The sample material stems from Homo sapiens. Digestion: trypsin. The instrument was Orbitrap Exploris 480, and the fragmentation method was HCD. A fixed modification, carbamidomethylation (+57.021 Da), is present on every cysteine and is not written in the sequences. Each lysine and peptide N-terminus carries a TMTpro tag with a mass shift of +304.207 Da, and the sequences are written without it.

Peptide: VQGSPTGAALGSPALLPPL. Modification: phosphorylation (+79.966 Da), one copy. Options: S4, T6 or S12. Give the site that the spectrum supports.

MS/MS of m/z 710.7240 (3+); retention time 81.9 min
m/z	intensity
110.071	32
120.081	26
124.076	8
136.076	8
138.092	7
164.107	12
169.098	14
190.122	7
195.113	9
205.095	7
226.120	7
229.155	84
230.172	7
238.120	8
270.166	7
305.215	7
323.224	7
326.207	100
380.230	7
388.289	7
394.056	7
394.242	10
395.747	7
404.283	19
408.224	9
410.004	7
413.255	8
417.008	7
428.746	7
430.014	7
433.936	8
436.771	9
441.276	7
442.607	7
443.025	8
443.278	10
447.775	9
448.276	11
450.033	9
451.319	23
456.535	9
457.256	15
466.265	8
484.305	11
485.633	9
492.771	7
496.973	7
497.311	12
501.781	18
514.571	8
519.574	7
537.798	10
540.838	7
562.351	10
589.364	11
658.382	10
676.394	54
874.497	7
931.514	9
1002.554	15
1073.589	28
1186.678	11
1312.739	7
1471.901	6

The site is S12, and the peptide is written VQGSPTGAALGS(+79.97)PALLPPL. The modification must be on S12, not on T6, to fit b8 at 1002.554, b9 at 1073.589 and b10 at 1186.678. With the modification on S12 there is a fit to b4 at 676.394, b8 at 1002.554 and b9 at 1073.589; with it on S4 there is not.

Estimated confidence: 0.99
Fragment matches: 229.155: y2 | 326.207: y3 | 404.283: b1 | 589.364: b3 | 676.394: b4 | 874.497: b6 | 931.514: b7 | 1002.554: b8 | 1073.589: b9 | 1186.678: b10 | 658.382: b4-H2O | 169.098: int PA | 195.113: int PP | 305.215: tag ion